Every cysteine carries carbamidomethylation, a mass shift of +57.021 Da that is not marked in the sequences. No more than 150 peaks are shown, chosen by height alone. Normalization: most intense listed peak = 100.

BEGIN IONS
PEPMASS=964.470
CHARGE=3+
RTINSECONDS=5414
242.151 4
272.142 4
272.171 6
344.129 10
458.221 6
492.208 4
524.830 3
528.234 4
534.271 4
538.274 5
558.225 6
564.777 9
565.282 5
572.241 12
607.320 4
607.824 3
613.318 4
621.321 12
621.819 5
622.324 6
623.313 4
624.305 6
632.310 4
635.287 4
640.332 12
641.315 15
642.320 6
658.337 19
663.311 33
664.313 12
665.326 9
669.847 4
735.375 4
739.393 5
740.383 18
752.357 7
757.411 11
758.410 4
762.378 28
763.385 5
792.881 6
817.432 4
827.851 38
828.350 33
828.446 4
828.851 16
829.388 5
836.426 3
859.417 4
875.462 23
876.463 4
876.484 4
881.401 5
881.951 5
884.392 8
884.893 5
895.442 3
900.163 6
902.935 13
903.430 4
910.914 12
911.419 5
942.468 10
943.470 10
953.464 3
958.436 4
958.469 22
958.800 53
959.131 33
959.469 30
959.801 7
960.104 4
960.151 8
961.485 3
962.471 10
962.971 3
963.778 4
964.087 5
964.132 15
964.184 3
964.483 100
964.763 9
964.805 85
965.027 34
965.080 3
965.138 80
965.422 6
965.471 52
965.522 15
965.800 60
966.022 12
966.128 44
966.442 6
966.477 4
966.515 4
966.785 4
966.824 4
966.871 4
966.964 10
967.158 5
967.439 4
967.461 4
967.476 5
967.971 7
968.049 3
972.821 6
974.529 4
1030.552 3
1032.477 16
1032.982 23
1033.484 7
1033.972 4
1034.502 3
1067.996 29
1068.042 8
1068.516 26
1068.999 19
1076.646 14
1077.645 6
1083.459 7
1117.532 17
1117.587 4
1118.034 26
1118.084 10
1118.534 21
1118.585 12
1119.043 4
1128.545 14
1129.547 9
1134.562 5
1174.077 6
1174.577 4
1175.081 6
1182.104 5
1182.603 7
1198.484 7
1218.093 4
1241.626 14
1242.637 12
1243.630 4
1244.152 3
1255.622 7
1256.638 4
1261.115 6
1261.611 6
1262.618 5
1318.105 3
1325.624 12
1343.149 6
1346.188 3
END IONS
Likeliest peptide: QLESSIVAMQSDLDEAVAELKNSEER
How sure: confident, 99%
Chemical formula: C119H199N33O48S
Calculated mass: 2890.3866 Da
Intensity explained: 33%
Bonds covered: 14 of 25
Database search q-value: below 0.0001
Residues whose order the peaks leave open: Q1-L2, D12-E15, A16-V17, A18-E19, K21-R26
Ions assigned: 762.38: y6 | 875.46: y7 | 538.27: y9++ | 623.31: y11++ | 859.42: y15++ | 902.94: y16++ | 966.96: y17++ | 1032.48: y18++ | 1068.00: y19++ | 1117.53: y20++ | 1174.08: y21++ | 1261.12: y23++ | 1325.62: y24++ | 242.15: b2 | 458.22: b4 | 658.34: b6 | 757.41: b7 | 828.45: b8 | 958.44: y17-NH3++ | 528.23: b5-NH3 | 640.33: b6-H2O | 641.32: b6-NH3 | 739.39: b7-H2O | 740.38: b7-NH3 | 942.47: b9-NH3 | 958.47: precursor-H2O+++ | 958.80: precursor-NH3+++ | 642.32: b6-NH3 isotope | 758.41: b7 isotope | 763.39: y6 isotope | 876.46: y7 isotope | 903.43: y16++ isotope | 943.47: b9-NH3 isotope | 959.13: precursor-NH3+++ isotope | 959.47: precursor-NH3+++ 2nd isotope | 959.80: precursor-NH3+++ 3rd isotope | 967.46: y17++ isotope | 967.97: y17++ 2nd isotope | 1032.98: y18++ isotope | 1033.48: y18++ 2nd isotope | 1118.03: y20++ isotope | 1118.53: y20++ 2nd isotope | 1119.04: y20++ 3rd isotope | 1174.58: y21++ isotope | 1175.08: y21++ 2nd isotope | 1261.61: y23++ isotope

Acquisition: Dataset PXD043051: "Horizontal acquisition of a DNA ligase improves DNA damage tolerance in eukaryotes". The sample derives from Adineta vaga. The sample: material: whole animal soluble protein extract. Protease used: trypsin. Which instrument? timsTOF Pro.